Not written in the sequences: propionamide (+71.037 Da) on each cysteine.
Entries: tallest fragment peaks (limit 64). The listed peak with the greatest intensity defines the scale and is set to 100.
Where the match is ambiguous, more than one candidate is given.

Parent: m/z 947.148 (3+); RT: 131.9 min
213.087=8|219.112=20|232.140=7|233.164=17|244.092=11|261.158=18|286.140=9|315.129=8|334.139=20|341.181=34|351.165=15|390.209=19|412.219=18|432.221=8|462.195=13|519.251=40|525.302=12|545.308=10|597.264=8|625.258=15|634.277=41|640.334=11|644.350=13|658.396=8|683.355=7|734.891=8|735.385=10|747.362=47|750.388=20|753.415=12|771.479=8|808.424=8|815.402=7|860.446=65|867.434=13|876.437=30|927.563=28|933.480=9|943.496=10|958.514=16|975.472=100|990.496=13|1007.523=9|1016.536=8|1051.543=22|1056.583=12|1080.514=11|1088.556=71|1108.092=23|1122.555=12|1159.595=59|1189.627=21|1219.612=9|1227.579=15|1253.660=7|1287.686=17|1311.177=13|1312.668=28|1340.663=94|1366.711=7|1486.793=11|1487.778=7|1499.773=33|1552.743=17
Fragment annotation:
| m/z | ion |
|---|---|
| 213.09 | internal-PD |
| 219.11 | b2 |
| 233.16 | internal-FL-CO |
| 244.09 | internal-DQ |
| 261.16 | internal-FL |
| 315.13 | internal-ADQ |
| 334.14 | b3 |
| 341.18 | internal-PDK |
| 390.21 | y4 |
| 412.22 | internal-PDKA |
| 462.20 | b4 |
| 519.25 | y5 |
| 525.30 | internal-PDKAI |
| 597.26 | a5 |
| 625.26 | b5 |
| 634.28 | y6 |
| 640.33 | internal-PDKAID |
| 644.35 | y12++ |
| 747.36 | y7 |
| 750.39 | y14++ |
| 860.45 | y8 |
| 867.43 | b15-H2O++ |
| 876.44 | b15++ |
| 958.51 | y17++ |
| 975.47 | y9 |
| 990.50 | b17++ |
| 1007.52 | y18-NH3++ |
| 1051.54 | y19++ |
| 1080.51 | b9 |
| 1088.56 | y10 |
| 1108.09 | y20++ |
| 1159.60 | y11 |
| 1189.63 | y21++ |
| 1227.58 | b10 |
| 1253.66 | y22++ |
| 1287.69 | y12 |
| 1311.18 | y23++ |
| 1312.67 | a11 |
| 1340.66 | b11 |
| 1499.77 | y14 |
| 1552.74 | b13 |
Likeliest peptide: FADQYIADRFLPDKAIDLIDEAGSR
Confidence: 99%
Lower-ranked matches: none found
Mods: none
Chemical formula: C127H195N33O41
Monoisotopic mass: 2838.4188 Da
Intensity explained: 82%
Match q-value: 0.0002
Observed mass: 2838.422 Da

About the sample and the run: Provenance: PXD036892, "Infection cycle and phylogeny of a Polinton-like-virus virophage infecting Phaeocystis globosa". Recorded for this sample: method: Q Exactive HF. Enzyme: trypsin. Fragmentation | HCD.